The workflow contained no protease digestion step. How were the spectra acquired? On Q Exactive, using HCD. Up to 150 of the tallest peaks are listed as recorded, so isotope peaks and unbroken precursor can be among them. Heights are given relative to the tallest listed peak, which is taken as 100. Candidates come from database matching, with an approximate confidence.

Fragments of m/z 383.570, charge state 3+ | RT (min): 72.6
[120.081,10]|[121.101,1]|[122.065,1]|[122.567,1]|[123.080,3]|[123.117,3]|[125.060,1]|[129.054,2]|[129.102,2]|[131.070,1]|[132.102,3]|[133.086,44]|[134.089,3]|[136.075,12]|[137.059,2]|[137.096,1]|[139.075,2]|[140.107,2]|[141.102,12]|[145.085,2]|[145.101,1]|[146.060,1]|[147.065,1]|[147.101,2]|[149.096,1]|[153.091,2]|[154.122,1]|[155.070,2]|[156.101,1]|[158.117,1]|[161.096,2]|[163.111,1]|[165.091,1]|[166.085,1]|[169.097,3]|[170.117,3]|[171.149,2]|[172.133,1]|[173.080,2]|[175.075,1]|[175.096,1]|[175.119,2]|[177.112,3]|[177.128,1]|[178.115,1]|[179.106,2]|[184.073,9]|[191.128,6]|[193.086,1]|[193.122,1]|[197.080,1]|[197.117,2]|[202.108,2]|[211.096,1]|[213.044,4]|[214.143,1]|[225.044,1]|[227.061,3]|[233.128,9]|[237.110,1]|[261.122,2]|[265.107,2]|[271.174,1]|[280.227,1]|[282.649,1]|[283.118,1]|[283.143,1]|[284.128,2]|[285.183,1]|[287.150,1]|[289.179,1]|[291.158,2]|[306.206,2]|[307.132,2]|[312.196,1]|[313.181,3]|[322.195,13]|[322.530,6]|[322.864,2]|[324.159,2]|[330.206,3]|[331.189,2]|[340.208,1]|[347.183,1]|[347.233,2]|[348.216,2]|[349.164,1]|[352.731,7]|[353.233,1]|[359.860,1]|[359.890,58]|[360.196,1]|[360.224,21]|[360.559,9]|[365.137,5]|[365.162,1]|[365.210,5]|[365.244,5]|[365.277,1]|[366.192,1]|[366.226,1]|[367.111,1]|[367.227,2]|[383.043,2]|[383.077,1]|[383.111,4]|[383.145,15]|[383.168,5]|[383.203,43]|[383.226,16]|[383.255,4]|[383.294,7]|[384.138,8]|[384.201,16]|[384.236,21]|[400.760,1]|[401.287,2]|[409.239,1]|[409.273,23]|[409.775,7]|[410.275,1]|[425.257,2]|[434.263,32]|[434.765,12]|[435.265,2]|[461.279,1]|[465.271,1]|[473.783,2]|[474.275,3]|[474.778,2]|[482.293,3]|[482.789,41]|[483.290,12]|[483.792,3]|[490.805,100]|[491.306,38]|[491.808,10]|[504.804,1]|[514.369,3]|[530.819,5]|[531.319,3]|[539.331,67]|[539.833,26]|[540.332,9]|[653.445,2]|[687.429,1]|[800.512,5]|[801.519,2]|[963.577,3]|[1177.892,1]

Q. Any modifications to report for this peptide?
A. No, none.

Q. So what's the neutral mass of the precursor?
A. Result 1147.688 Da; calc: (m/z − 1.00728) × 3.

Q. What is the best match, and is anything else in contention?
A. APYFRLLRL - secure

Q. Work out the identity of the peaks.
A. 490.805 [y7++], 539.331 [y8++], 359.890 [y8+++], 491.306 [y7++ isotope], 539.833 [y8++ isotope], 409.273 [y6++], 360.224 [y8+++ isotope], 136.075 [Y immonium], 141.102 [a2], 120.081 [F immonium], 491.808 [y7++ 2nd isotope], 540.332 [y8++ 2nd isotope], 360.559 [y8+++ 2nd isotope], 233.128 [int PY-CO], 409.775 [y6++ isotope], 530.819 [y8-NH3++], 800.512 [y6-NH3], 169.097 [b2], 963.577 [y7-NH3], 514.369 [y4], 531.319 [y8-NH3++ isotope], 132.102 [y1], 482.293 [y7-NH3++], 653.445 [y5-NH3], 261.122 [int PY], 401.287 [y3], 801.519 [y6-NH3 isotope], 271.174 [y2-NH3], 410.275 [y6++ 2nd isotope], 400.760 [y6-NH3++]